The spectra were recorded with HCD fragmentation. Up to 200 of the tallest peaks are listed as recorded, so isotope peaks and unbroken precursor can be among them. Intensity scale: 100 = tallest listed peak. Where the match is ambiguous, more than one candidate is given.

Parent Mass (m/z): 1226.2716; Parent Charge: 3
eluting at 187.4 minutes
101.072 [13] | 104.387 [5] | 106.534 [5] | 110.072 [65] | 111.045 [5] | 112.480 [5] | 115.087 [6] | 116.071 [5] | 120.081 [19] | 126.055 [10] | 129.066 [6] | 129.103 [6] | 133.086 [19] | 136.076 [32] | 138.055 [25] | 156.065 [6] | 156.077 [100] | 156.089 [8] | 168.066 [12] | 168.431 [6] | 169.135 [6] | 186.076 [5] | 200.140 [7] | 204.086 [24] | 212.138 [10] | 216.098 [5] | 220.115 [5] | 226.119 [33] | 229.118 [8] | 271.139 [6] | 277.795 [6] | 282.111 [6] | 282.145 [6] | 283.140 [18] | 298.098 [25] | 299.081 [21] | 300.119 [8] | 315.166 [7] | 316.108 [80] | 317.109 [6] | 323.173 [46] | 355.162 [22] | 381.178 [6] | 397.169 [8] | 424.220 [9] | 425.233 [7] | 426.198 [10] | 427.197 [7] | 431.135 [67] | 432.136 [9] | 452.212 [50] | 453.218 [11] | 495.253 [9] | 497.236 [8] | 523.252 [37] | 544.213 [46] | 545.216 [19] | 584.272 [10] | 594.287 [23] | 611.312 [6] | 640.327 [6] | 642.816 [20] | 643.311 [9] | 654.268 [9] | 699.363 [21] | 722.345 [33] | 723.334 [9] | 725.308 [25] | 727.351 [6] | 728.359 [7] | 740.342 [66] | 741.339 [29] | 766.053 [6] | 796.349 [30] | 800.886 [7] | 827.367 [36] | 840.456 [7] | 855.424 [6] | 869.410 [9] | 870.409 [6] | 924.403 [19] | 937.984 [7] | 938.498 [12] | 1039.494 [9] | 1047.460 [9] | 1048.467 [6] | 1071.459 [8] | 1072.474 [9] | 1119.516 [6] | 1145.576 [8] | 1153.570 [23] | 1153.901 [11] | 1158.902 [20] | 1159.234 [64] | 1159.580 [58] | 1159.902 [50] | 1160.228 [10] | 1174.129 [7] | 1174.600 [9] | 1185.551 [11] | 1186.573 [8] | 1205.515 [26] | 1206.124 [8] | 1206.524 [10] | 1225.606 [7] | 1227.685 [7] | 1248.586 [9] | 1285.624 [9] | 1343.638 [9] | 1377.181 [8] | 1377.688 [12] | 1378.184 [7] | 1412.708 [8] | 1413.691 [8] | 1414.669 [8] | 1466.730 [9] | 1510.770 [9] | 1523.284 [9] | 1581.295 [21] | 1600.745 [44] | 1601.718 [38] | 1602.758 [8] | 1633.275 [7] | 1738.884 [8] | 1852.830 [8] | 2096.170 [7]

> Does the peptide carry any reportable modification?
Yes, carbamidomethylation on C33.

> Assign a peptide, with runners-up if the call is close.
SDPPQEAAQFTSQVIILNHPGQISAGYSPVIDC(+57.02)H
Chance of being right: 0.99

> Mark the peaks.
156.077 y(1), 316.108 y(2), 431.135 y(3), 740.342 y(6), 110.072 H immonium, 1159.234 y(32) 3+ iso1, 452.212 int PPQE, 544.213 y(4), 323.173 int PPQ, 1600.745 y(15), 523.252 int PPQEA, 827.367 y(7), 226.119 int PQ, 136.076 Y immonium, 796.349 b(8), 741.339 y(6) iso1, 1205.515 y(11), 725.308 b(7), 298.098 y(2)-H2O, 594.287 int PPQEAA, 355.162 int PQE, 1158.902 y(32) 3+, 924.403 b(9), 545.216 y(4) iso1, 120.081 F immonium, 283.140 int PGQ, 101.072 Q immonium, 1377.688 y(25) 2+ iso1, 453.218 int PPQE iso1, 1206.524 y(11) iso1, 426.198 int PQEA, 654.268 b(6), 869.410 y(16) 2+, 1039.494 y(19) 2+, 1047.460 y(9), 432.136 y(3) iso1, 1377.181 y(25) 2+, 1071.459 b(10), 397.169 b(4), 229.118 int ID, 1145.576 y(21) 2+, 497.236 int PQEAA, 300.119 b(3), 315.166 int SQV, 1378.184 y(25) 2+ iso2, 800.886 y(15) 2+, 271.139 int AAQ, 1048.467 y(9) iso1, 282.111 b(3)-H2O, 129.066 int AG, 317.109 y(2) iso1, 216.098 int SQ